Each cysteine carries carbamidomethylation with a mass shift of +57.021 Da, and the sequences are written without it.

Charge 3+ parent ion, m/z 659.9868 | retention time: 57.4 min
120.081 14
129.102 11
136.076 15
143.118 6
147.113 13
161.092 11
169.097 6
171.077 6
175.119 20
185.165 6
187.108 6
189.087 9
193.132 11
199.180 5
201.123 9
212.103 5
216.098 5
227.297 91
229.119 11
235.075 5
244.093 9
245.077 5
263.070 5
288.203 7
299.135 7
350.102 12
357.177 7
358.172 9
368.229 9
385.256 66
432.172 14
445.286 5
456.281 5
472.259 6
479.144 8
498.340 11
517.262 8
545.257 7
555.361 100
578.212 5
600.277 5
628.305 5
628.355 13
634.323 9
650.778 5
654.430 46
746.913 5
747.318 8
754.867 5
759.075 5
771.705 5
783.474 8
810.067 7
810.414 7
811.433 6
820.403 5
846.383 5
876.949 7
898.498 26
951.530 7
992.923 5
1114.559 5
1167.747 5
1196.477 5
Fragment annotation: 175.119 -> y1; 288.203 -> y2; 385.256 -> y3; 193.132 -> y3(2+); 498.340 -> y4; 555.361 -> y5; 654.430 -> y6; 783.474 -> y7; 898.498 -> y8; 189.087 -> b2; 432.172 -> b4; 545.257 -> b5; 747.318 -> b7; 846.383 -> b8; 368.229 -> y3-17; 1114.559 -> y10-18; 171.077 -> b2-18; 299.135 -> b3-18; 161.092 -> a2; 517.262 -> a5; 169.097 -> int(VS-18); 187.108 -> int(VS); 201.123 -> int(LS); 216.098 -> int(QD-28); 229.119 -> int(DL); 235.075 -> int(SM(ox)); 244.093 -> int(QD); 245.077 -> int(DE); 263.070 -> int(M(ox)D); 350.102 -> int(SM(ox)D); 357.177 -> int(QDL); 479.144 -> int(SM(ox)DE)
Possible peptides:
1. STQDLSDVSM(ox)DEVGIPLR 99%
Modifications: oxidation on M10
Molecular formula: C81H136N22O33S
Error: +1.3 ppm
Matched intensity: 61%
Bond coverage: 13 of 17
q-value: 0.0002
Protein: Sorbin and SH3 domain-containing protein 1 (SORBS1, Q9BX66)
Location: 369-386
Organism: Homo sapiens
Neutral mass: 1976.939 Da

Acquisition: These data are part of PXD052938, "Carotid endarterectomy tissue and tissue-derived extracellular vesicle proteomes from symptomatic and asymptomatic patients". Derived from Homo sapiens. For digestion, trypsin was used. How were the spectra acquired? On Orbitrap Exploris 480, using HCD.